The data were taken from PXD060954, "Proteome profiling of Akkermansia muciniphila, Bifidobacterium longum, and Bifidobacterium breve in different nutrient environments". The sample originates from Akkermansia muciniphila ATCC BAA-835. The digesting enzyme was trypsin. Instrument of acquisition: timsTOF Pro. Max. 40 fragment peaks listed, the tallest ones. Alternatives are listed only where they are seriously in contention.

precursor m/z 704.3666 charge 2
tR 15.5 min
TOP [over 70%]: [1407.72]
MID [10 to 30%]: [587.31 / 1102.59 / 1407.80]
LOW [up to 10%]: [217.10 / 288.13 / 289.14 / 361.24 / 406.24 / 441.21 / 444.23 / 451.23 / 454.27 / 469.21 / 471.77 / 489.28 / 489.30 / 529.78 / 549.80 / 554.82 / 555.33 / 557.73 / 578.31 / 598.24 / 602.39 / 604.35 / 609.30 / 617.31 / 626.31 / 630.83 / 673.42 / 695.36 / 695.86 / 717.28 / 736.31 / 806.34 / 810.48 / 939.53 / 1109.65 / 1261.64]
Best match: FSAYEHALQTLK (0.99)
Calculated monoisotopic mass: 1406.7194 Da
Mass error: -0.5 ppm
Matched intensity: 79%
Bond coverage: 9 of 11
Organism: Akkermansia muciniphila
Order not shown by the fragments: T10-K12
Ions assigned:
217.10,b2-18
288.13,b3-18
361.24,y3
441.21,a4
451.23,internal-EHAL
469.21,b4
489.30,y4
578.31,y10-18^2+
587.31,y10^2+
598.24,b5
602.39,y5
630.83,y11^2+
673.42,y6
695.36,precursor-18^2+
695.86,precursor-17^2+
806.34,b7
810.48,y7
939.53,y8
1102.59,y9
1407.72,precursor